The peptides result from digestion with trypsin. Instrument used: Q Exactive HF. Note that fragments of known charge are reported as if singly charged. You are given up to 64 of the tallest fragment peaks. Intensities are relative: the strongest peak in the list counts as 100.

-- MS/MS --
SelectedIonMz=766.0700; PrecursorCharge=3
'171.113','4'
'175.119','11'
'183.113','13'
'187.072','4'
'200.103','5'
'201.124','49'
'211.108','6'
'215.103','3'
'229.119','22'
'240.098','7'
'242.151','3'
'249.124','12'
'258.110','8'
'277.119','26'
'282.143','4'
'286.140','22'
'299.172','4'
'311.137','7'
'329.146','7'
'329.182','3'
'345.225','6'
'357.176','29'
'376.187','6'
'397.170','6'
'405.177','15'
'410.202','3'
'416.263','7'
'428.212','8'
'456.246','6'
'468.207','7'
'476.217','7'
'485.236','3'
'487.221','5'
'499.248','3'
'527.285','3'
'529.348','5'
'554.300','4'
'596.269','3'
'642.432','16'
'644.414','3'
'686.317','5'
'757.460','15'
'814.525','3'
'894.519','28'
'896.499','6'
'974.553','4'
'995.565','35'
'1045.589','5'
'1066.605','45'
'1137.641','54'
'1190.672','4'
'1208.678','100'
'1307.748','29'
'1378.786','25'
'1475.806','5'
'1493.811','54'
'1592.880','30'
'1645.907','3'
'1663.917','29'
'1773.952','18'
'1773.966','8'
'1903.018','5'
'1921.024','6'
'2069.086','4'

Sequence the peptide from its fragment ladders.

The neutral mass is 2295.188 Da for the 3+ precursor at m/z 766.0700.

With water plus a proton (19.018) as the starting point, the y ladder from the C-terminus reads:
y1 175.119: +156.101 = R
y3 345.225: +170.106 = a mass that would fit A + V, or G + L/I
y4 416.263: +71.038 = A
y5 529.348: +113.085 = L/I
y6 642.432: +113.084 = L/I
y7 757.460: +115.028 = D
y8 894.519: +137.059 = H
y9 995.565: +101.046 = T
y10 1066.605: +71.040 = A
y11 1137.641: +71.036 = A
y12 1208.678: +71.037 = A
y13 1307.748: +99.070 = V
y14 1378.786: +71.038 = A
y15 1493.811: +115.025 = D
y16 1592.880: +99.069 = V
y17 1663.917: +71.037 = A
y19 1921.024: +257.107 = a mass that would fit A + W, or E + Q
Final y -> MH+: 375.17 = residues not identified by this step

b ions: N-terminus first, starting mass one proton (1.007):
b2 229.119: +228.112 = a mass that would fit D + L/I, or E + V, or M + P
b3 376.187: +147.068 = F

Sequence with mass gaps: [gap 228.112]F[gap 257.107]AVDAVAAATHDLLA[gap 170.106]R. Mass does not tell L from I, so L stands for either.

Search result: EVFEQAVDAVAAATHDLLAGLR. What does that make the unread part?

The gap of 228.112 is EV, calculated 228.111.
The gap of 257.107 is EQ, calculated 257.101.
The gap of 170.106 is GL, calculated 170.106.
The whole peptide comes to 2295.186 Da, against 2295.188 measured.

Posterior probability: 99%
What each peak is: 171.113 [int. AV], 175.119 [y_1], 187.072 [int. DA], 200.103 [int. QA], 201.124 [a_2], 211.108 [b_2-H2O], 215.103 [int. VD], 229.119 [b_2], 240.098 [int. EQ-H2O], 242.151 [int. AVA], 249.124 [int. FE-CO], 258.110 [int. EQ], 277.119 [int. FE], 286.140 [int. AVD], 299.172 [int. QAV], 311.137 [int. EQA-H2O], 329.146 [int. EQA], 345.225 [y_3], 357.176 [int. AVDA], 376.187 [b_3], 405.177 [int. FEQ], 416.263 [y_4], 428.212 [int. EQAV], 476.217 [int. FEQA], 487.221 [b_4-H2O], 529.348 [y_5], 642.432 [y_6], 686.317 [b_6-H2O], 757.460 [y_7], 894.519 [y_8], 896.499 [y_18++], 995.565 [y_9], 1066.605 [y_10], 1137.641 [y_11], 1190.672 [y_12-H2O], 1208.678 [y_12], 1307.748 [y_13], 1378.786 [y_14], 1475.806 [y_15-H2O], 1493.811 [y_15], 1592.880 [y_16], 1645.907 [y_17-H2O], 1663.917 [y_17], 1773.966 [y_18-H2O], 1903.018 [y_19-H2O], 1921.024 [y_19]